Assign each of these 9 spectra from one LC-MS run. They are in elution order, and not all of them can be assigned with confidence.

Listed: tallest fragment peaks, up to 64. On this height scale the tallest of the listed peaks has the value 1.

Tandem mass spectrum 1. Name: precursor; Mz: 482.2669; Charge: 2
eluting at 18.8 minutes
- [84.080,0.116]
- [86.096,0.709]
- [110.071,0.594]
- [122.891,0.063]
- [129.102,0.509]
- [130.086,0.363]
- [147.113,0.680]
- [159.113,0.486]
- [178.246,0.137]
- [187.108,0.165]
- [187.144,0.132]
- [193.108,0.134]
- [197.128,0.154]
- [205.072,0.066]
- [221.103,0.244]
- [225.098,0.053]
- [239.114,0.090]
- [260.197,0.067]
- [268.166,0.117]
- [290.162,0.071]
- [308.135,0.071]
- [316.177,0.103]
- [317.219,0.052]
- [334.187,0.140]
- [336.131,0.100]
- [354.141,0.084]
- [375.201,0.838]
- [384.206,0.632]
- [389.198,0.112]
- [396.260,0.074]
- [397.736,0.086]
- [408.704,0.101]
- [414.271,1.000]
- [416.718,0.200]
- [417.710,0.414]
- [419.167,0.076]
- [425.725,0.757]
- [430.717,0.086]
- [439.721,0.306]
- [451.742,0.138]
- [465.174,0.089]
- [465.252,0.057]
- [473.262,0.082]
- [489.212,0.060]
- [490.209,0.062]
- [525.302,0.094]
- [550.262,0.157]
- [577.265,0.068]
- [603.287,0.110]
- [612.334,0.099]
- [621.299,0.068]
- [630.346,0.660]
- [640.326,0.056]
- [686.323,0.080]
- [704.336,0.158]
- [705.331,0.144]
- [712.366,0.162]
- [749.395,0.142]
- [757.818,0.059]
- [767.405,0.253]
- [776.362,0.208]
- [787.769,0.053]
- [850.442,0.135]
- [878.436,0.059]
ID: IT(-18.01)HSEPGIK
Match confidence: strong
Calculated monoisotopic mass: 962.5185 Da
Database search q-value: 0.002
Protein: Elongation factor P (efp, A0A0H5AZ09)
Organism: Prevotella intermedia
Assignments:
K-NH3 immonium 84.08
L/I immonium 86.10
H immonium 110.07
y1-H2O 129.10
y1-NH3 130.09
y1 147.11
internal T(-18.01)H-CO 193.11
b2 197.13
internal T(-18.01)H 221.10
internal HS 225.10
y2 260.20
internal PGI 268.17
internal T(-18.01)HS 308.14
b3-H2O 316.18
y3 317.22
b3 334.19
internal HSE-H2O 336.13
internal HSE 354.14
y7-H2O²⁺ 375.20
y7²⁺ 384.21
y4-H2O 396.26
y4 414.27
y8-H2O²⁺ 416.72
y8²⁺ 425.73
precursor-H2O²⁺ 473.26
y5-H2O 525.30
b5 550.26
y6-H2O 612.33
y6 630.35
b7-H2O 686.32
b7 704.34
y7-H2O 749.40
y7 767.41
y8 850.44

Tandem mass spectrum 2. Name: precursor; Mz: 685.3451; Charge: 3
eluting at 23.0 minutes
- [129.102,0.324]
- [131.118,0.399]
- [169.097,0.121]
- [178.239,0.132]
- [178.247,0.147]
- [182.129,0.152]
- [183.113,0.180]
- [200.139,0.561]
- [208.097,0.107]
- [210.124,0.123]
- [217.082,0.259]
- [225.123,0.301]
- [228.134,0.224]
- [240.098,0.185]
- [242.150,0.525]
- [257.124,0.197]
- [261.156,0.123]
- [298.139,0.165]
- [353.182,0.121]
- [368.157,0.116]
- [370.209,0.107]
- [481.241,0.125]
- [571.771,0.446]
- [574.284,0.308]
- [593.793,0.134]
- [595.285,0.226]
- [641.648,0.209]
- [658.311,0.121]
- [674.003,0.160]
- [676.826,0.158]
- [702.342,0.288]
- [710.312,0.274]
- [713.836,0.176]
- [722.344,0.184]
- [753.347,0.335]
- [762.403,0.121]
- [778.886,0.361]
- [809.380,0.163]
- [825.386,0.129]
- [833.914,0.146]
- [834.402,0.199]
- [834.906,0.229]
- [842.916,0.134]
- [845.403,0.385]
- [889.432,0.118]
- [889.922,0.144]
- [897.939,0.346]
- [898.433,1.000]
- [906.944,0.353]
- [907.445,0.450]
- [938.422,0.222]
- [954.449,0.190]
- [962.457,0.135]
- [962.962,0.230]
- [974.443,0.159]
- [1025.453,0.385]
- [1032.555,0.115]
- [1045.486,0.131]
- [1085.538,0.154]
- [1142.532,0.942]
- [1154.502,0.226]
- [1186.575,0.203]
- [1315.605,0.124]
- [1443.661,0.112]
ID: LQQQLQETGFKGEEM(+31.99)KK
Match confidence: strong
Calculated monoisotopic mass: 2053.0150 Da
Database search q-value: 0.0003
Assignments:
y1-H2O 129.10
b2-NH3 225.12
b2 242.15
b3-NH3 353.18
b3 370.21
b4-NH3 481.24
y10²⁺ 593.79
y11²⁺ 658.31
y12-NH3²⁺ 713.84
y12²⁺ 722.34
y6 753.35
y13²⁺ 778.89
y14-H2O²⁺ 833.91
y14-NH3²⁺ 834.40
y14-NH3²⁺ iso1 834.91
y14²⁺ 842.92
y15-H2O²⁺ 897.94
y15-NH3²⁺ 898.43
y15²⁺ 906.94
y15²⁺ iso1 907.45
y16-NH3²⁺ 962.46
y16-NH3²⁺ iso1 962.96
y9 1085.54
y10 1186.58

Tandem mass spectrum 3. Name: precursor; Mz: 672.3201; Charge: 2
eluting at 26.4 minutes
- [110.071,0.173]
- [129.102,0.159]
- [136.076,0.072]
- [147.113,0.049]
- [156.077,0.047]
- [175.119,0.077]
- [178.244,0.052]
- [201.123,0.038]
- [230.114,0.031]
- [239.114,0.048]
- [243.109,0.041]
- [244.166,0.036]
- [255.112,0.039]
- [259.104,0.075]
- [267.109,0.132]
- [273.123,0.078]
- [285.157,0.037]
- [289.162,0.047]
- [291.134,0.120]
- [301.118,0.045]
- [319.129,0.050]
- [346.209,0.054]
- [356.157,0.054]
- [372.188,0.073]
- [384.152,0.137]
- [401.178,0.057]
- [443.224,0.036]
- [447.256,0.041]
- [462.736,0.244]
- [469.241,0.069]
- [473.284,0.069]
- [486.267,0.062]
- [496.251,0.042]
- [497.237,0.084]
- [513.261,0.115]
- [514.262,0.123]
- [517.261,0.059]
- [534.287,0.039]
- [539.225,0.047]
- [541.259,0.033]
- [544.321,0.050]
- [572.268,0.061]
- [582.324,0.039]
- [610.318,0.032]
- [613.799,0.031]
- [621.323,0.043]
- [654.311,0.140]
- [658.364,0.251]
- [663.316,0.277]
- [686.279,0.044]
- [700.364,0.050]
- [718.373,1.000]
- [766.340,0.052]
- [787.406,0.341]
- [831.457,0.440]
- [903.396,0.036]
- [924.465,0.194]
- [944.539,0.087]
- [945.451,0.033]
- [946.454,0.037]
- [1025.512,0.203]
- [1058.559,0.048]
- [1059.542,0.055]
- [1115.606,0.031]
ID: (+42.01)-EFTHENAAINR
Match confidence: moderate
Assignments:
H immonium 110.07
y1 175.12
y2 289.16
a2 291.13
b2-H2O 301.12
b2 319.13
y8²⁺ 462.74
y4 473.28
y9²⁺ 513.26
b4-H2O 539.23
y5 544.32
y6 658.36
precursor-H2O²⁺ 663.32
b5 686.28
y7 787.41
y8 924.47
y9 1025.51

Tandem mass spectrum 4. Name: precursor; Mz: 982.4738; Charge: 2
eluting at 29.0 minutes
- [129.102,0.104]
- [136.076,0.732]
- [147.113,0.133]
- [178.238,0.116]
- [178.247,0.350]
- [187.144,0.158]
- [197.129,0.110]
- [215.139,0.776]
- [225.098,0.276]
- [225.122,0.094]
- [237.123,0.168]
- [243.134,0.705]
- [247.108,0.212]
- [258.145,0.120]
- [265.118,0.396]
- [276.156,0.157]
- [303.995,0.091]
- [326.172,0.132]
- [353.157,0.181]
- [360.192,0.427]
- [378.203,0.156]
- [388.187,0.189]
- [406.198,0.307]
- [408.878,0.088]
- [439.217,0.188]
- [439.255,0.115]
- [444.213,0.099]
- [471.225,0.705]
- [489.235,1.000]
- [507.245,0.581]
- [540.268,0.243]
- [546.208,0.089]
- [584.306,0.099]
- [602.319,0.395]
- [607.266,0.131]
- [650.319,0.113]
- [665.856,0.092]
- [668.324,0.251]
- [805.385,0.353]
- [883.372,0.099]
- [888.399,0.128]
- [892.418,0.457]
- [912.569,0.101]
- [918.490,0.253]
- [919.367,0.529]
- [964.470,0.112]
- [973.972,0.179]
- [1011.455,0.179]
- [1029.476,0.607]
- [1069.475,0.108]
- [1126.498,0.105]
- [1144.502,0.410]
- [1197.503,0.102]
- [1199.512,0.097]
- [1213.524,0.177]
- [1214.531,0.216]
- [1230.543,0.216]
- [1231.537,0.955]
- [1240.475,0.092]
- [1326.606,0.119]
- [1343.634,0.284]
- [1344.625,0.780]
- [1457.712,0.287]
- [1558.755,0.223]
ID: ELYTIISN(+0.98)HSHQTYEK
Match confidence: very strong
Calculated monoisotopic mass: 1962.9323 Da
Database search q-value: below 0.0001
Protein: ATP-dependent Clp protease proteolytic subunit (clpP, A0A1P8JMP6)
Organism: Prevotella intermedia
Assignments:
y1-H2O 129.10
Y immonium 136.08
y1 147.11
a2 215.14
internal HS 225.10
b2-H2O 225.12
internal YT-CO 237.12
b2 243.13
internal YT-H2O 247.11
y2-H2O 258.15
internal YT 265.12
y2 276.16
internal SHQ 353.16
a3 378.20
b3-H2O 388.19
b3 406.20
y3 439.22
b4-H2O 489.24
b4 507.25
y4 540.27
b5-H2O 602.32
y10-H2O²⁺ 607.27
y5-H2O 650.32
y5 668.32
y6 805.39
y7 892.42
y8 1029.48
y9-H2O 1126.50
y9 1144.50
y10-H2O 1213.52
y10-H2O iso1 1214.53
y10 1231.54
y11-H2O 1326.61
y11 1344.63
y12 1457.71
y13 1558.76

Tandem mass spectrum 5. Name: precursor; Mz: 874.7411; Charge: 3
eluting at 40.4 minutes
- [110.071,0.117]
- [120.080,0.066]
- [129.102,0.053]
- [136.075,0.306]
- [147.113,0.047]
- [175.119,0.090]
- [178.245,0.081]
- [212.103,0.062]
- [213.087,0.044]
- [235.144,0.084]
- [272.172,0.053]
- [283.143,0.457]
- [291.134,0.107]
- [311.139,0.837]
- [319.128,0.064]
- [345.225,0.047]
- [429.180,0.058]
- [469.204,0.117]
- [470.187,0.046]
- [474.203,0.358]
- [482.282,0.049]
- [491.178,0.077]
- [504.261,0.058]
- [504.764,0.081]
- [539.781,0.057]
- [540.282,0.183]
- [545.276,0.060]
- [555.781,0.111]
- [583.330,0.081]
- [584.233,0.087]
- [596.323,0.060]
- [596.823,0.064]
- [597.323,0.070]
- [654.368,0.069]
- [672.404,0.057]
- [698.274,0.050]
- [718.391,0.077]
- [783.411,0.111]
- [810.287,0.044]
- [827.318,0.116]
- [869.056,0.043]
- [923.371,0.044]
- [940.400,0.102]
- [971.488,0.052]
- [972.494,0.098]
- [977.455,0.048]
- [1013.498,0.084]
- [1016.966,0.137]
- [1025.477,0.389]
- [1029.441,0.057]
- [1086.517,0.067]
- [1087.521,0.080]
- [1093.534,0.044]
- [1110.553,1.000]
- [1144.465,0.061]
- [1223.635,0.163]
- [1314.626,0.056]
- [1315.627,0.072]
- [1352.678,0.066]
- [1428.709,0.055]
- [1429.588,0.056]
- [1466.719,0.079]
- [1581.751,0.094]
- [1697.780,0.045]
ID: YFYVPNAADN(+0.98)NELPTEEATHAVR
Match confidence: weak
Also possible: YFYVPN(+0.98)AADNNELPTEEATHAVR - very weak; YFYVPNAADNN(+0.98)ELPTEEATHAVR - very weak
Assignments (best match):
H immonium 110.07
F immonium 120.08
Y immonium 136.08
y1 175.12
internal PN 212.10
a2 283.14
b2 311.14
y3 345.23
internal PNAAD 469.20
b3 474.20
y4 482.28
y10²⁺ 555.78
y5 583.33
internal PNAADN(+0.98) 584.23
y6 654.37
y7 783.41
y9 1013.50
y19-NH3²⁺ 1016.97
y19²⁺ 1025.48
y10-NH3 1093.53
y10 1110.55
y11 1223.64
y12 1352.68
y13 1466.72
y14 1581.75

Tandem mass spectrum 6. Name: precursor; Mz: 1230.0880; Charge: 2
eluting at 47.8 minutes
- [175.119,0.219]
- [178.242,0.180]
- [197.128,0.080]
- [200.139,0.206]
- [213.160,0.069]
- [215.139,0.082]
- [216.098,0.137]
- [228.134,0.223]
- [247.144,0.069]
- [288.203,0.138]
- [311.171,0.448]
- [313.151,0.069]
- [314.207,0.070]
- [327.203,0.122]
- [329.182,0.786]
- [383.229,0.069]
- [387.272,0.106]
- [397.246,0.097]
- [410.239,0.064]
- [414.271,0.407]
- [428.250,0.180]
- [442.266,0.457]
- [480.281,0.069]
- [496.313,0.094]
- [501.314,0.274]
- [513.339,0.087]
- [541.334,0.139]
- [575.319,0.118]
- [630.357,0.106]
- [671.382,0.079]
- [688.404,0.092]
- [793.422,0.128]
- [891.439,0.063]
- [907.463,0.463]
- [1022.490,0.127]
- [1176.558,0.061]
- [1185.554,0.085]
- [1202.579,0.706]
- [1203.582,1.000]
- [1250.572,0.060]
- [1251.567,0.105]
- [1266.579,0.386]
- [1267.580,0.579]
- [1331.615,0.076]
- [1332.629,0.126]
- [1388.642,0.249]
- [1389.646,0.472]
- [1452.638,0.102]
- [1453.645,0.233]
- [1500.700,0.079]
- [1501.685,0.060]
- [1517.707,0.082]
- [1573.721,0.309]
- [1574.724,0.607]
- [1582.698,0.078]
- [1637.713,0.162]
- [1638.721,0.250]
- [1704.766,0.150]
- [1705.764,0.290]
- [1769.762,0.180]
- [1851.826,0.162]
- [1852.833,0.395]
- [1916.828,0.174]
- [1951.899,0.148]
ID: LTNIVFMGQGEPM(+15.99)DNYENVLR with an M+3 precursor
Match confidence: strong
Also possible: LTNIVFMGQ(+0.98)GEPM(+15.99)DNYENVLR with an M+2 precursor - very weak
Calculated monoisotopic mass: 2455.1512 Da
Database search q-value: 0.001
Protein: Probable dual-specificity RNA methyltransferase RlmN (rlmN, A0A2G8I5A5)
Organism: Prevotella intermedia
Assignments (best match):
y1 175.12
b2-H2O 197.13
b2 215.14
y2 288.20
b3-H2O 311.17
internal NIV 327.20
b3 329.18
y3 387.27
a4 414.27
internal TNIV 428.25
b4 442.27
y4 501.31
a5 513.34
b5 541.33
y5 630.36
b6-NH3 671.38
b6 688.40
y6 793.42
y7 907.46
y8 1022.49
y10-CH4SO 1202.58
y10-CH4SO iso1 1203.58
y10 1266.58
y10 iso1 1267.58
y11-CH4SO 1331.62
y11-CH4SO iso1 1332.63
y12-CH4SO 1388.64
y12-CH4SO iso1 1389.65
y12 1452.64
y12 iso1 1453.65
y14-CH4SO 1573.72
y14-CH4SO iso1 1574.72
y14 1637.71
y14 iso1 1638.72
y15-CH4SO 1704.77
y15-CH4SO iso1 1705.76
y16-CH4SO 1851.83
y16-CH4SO iso1 1852.83

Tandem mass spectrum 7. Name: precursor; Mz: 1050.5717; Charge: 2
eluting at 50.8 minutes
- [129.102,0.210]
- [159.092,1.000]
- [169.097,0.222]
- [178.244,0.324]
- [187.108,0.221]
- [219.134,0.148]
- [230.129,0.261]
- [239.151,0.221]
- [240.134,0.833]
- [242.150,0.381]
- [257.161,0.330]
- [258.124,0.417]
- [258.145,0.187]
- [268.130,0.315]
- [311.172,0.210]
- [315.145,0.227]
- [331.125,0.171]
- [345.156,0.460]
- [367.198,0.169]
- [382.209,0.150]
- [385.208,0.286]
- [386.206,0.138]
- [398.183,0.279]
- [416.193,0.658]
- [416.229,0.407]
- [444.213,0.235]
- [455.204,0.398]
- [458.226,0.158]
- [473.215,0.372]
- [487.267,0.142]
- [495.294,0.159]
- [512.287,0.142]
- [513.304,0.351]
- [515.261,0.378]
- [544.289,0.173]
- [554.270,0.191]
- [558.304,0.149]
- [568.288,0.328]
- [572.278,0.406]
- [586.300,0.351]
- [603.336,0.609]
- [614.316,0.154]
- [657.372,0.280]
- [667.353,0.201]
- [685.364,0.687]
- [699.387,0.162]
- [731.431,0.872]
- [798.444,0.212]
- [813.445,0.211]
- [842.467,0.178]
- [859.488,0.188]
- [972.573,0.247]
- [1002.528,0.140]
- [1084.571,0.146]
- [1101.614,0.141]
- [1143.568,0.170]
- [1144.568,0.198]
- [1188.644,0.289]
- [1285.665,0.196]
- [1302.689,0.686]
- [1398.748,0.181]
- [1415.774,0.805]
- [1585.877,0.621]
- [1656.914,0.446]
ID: VSAWAGIINSELQKPTSVSL
Match confidence: very strong
Calculated monoisotopic mass: 2099.1263 Da
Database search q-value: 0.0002
Assignments:
W immonium 159.09
b2-H2O 169.10
b2 187.11
y2 219.13
internal AW-CO 230.13
b3-H2O 240.13
internal LQ 242.15
internal QK 257.16
internal AW 258.12
b3 258.15
internal WAG 315.15
internal NSE 331.13
internal SAW 345.16
internal PTSV 385.21
internal SAWA 416.19
internal SELQ 458.23
a5 487.27
b5 515.26
a6 544.29
b6-H2O 554.27
b6 572.28
y6 603.34
a7 657.37
b7-H2O 667.35
b7 685.36
y13-H2O²⁺ 699.39
y7 731.43
b8 798.44
y8-NH3 842.47
y8 859.49
y9 972.57
y10 1101.61
y11 1188.64
y12-NH3 1285.67
y12 1302.69
y13-NH3 1398.75
y13 1415.77
y15 1585.88
y16 1656.91

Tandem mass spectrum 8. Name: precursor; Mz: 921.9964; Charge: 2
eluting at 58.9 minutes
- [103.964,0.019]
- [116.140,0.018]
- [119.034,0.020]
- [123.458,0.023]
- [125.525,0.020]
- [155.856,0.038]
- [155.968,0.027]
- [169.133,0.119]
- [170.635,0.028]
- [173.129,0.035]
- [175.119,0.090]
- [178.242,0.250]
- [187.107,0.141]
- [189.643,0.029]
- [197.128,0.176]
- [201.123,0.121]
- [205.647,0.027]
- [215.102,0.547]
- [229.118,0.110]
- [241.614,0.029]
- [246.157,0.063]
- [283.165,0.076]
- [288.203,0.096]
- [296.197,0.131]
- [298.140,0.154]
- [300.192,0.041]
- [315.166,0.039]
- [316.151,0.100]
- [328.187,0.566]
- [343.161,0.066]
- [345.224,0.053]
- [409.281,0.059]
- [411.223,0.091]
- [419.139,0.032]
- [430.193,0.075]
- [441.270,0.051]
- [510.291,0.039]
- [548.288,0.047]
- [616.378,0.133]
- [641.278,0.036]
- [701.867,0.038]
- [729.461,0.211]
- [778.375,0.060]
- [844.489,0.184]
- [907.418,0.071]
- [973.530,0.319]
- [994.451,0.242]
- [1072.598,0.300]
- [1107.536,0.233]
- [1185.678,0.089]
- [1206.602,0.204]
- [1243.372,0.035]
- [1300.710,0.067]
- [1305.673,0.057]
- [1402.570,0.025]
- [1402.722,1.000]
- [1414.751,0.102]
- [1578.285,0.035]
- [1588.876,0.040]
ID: DVLLPVVISETEMEIR
Match confidence: strong
Calculated monoisotopic mass: 1841.9809 Da
Assignments:
internal PV-CO 169.13
internal IS-CO 173.13
y1 175.12
a2 187.11
internal PV 197.13
internal IS 201.12
b2 215.10
y2 288.20
internal PVV 296.20
a3 300.19
b3 328.19
internal LPVV 409.28
b4 441.27
y4 548.29
y12²⁺ 701.87
y6 778.38
y7 907.42
y8 994.45
y9 1107.54
y10 1206.60
y11 1305.67
y12 1402.72
Apparently also in the isolation window: DLSLNDIVEDIATVVAR, 2+, precursor 921.99. Ions: b2 229.12, y2 246.16, b3 316.15, y3 345.22, y6 616.38, y7 729.46, y8 844.49, y9 973.53, y10 1072.60, y11 1185.68, y12 1300.71, y13 1414.75

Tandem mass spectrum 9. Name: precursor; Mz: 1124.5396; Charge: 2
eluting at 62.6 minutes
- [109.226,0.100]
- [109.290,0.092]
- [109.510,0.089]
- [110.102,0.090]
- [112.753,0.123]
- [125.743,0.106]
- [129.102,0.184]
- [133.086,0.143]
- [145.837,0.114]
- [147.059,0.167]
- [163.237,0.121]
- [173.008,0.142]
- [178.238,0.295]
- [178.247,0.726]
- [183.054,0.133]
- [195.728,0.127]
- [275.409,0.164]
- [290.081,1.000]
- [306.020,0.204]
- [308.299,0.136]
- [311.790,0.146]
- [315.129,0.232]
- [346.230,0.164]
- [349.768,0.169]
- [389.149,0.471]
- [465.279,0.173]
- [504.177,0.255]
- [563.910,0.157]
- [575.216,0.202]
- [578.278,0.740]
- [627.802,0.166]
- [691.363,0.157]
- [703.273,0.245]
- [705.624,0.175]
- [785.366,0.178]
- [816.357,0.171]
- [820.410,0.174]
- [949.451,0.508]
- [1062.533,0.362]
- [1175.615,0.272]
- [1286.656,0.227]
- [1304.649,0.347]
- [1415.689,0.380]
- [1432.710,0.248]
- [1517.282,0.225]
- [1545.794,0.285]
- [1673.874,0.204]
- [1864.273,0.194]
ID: not identified

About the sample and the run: Sample: Prevotella intermedia ATCC 25611 = DSM 20706. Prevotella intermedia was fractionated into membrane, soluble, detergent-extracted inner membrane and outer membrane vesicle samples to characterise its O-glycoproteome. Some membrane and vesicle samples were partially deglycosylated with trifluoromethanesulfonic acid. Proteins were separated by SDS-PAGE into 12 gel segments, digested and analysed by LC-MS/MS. Sample details: strain: ATCC 25611. Enzymatic digestion was performed using trypsin. The spectra come from Orbitrap Fusion Lumos, and fragmentation was by HCD.